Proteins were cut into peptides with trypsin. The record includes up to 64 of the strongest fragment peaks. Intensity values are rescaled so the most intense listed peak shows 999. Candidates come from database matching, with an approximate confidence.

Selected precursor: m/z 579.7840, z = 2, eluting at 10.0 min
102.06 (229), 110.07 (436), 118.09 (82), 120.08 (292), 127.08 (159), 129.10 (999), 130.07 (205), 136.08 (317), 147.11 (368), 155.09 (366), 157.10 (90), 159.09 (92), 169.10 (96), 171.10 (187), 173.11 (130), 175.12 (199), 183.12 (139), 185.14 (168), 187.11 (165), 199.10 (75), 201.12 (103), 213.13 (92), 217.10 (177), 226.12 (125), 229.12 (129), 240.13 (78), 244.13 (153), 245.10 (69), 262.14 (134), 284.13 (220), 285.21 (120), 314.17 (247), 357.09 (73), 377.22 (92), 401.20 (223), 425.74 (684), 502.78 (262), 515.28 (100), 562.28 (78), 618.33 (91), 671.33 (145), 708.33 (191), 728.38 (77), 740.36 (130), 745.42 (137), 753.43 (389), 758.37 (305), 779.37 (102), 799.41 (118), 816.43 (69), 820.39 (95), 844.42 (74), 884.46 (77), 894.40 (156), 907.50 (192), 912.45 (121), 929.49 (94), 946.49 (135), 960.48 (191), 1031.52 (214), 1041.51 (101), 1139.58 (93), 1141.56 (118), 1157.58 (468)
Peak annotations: 118.09 [y1]; 401.20 [y4]; 844.42 [y8]; 671.33 [b6]; 758.37 [b7]; 912.45 [b9]; 229.12 [y2-18]; 740.36 [b7-18]; 884.46 [a9]; 102.06 [imm(E)]
Leading candidate: KEGDQLSPGEV
Match confidence: 80%
Observed mass: 1157.553 Da